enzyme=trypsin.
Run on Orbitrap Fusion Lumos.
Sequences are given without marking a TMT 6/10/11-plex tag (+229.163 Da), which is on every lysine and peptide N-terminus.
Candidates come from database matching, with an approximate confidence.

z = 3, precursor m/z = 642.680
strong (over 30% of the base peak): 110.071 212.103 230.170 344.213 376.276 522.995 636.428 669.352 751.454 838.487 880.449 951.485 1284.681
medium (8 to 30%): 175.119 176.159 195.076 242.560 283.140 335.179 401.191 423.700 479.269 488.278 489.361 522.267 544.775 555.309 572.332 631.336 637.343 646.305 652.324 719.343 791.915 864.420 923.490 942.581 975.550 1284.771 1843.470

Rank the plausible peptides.
NPNNPNAHSDFLK
P(correct): 99%

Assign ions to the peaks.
[(376.276, "y1"), (489.361, "y2"), (636.428, "y3"), (751.454, "y4"), (838.487, "y5"), (975.550, "y6"), (488.278, "y6 2+"), (791.915, "y12 2+"), (344.213, "b1"), (555.309, "b3"), (669.352, "b4"), (880.449, "b6"), (951.485, "b7"), (544.775, "b8 2+"), (719.343, "b11 2+"), (479.269, "y6-H2O 2+"), (652.324, "b4-NH3"), (923.490, "a7"), (212.103, "int PN"), (283.140, "int PNA"), (110.071, "Imm-H"), (230.170, "cleaved tag")]